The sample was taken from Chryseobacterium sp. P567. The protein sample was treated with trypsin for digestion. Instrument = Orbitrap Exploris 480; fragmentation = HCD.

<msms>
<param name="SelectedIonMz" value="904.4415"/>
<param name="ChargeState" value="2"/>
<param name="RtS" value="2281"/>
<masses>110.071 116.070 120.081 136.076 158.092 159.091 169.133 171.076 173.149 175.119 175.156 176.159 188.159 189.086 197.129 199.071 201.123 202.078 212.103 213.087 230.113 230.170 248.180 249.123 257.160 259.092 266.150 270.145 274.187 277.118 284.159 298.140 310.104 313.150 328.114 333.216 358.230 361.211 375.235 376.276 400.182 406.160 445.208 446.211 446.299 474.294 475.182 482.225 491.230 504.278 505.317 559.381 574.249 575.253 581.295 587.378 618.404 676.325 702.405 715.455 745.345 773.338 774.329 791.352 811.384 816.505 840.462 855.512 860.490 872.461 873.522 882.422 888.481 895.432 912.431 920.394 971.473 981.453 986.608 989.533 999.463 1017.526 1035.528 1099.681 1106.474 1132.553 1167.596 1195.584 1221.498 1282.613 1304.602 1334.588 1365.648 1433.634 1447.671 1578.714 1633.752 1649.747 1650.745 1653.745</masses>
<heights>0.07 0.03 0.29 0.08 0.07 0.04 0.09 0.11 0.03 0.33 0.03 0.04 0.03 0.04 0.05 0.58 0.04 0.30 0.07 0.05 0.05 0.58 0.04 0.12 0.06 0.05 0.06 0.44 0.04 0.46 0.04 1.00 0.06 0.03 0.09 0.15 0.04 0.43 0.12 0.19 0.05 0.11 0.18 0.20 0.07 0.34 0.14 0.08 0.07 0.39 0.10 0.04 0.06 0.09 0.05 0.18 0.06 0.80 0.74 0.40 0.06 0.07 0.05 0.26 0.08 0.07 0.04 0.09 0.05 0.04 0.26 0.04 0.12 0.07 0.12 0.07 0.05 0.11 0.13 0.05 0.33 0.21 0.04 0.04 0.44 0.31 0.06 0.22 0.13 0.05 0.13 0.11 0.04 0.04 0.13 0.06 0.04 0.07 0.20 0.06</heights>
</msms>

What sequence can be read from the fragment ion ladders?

Precursor record: m/z 904.4415 | charge 2+ | neutral mass 1806.868 Da.

Take water plus a proton (19.018) as the start and read the y series from the C-terminus:
y1 175.119: +156.101 = R
y2 274.187: +99.068 = V
y3 375.235: +101.048 = T
y4 504.278: +129.043 = E
y6 676.325: +172.047 = tentatively D + G, order unknown
y7 791.352: +115.027 = tentatively D
y8 920.394: +129.042 = E
y9 1106.474: +186.080 = W
y10 1221.498: +115.024 = D
y11 1334.588: +113.090 = L/I
y12 1447.671: +113.083 = L/I
Last y ion to whole peptide (MH+): 360.20 = M with the terminal +229.16

From the N-terminus, the b series, with one proton (1.007) as its origin:
b1 361.211: +360.204 = M with the terminal +229.16
b2 474.294: +113.083 = L/I
b3 587.378: +113.084 = L/I
b4 702.405: +115.027 = D
b5 888.481: +186.076 = W
b6 1017.526: +129.045 = E
b7 1132.553: +115.027 = tentatively D
b9 1304.602: +172.049 = tentatively D + G, order unknown
b10 1433.634: +129.032 = E
b12 1633.752: +200.118 = tentatively L/I + S, or T + V, order unknown
The gap from the last b ion to the whole peptide (MH+, less water) is 156.11, which corresponds to R

The steps fix (+229.16)-MLLDWE[115.027][172.049]ETVR, where a mass stands for residues that they leave open. Any L could be I.

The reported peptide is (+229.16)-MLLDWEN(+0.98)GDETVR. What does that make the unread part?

115.027: N(+0.98), 115.027 by calculation
172.049: GD, 172.048 by calculation
The peptide's calculated mass is 1806.866 Da.

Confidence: secure, 99%
Fragment assignments: 158.092: y1-NH3, 159.091: Imm-W, 175.119: y1, 230.170: cleaved tag, 257.160: y2-NH3, 274.187: y2, 333.216: a1, 361.211: b1, 375.235: y3, 446.299: a2, 474.294: b2, 504.278: y4, 559.381: a3, 587.378: b3, 676.325: y6, 702.405: b4, 773.338: y7-H2O, 774.329: y7-NH3, 791.352: y7, 860.490: a5, 888.481: b5, 895.432: p-H2O(2+), 920.394: y8, 989.533: a6, 1017.526: b6, 1106.474: y9, 1132.553: b7, 1221.498: y10, 1304.602: b9, 1334.588: y11, 1433.634: b10, 1447.671: y12, 1633.752: b12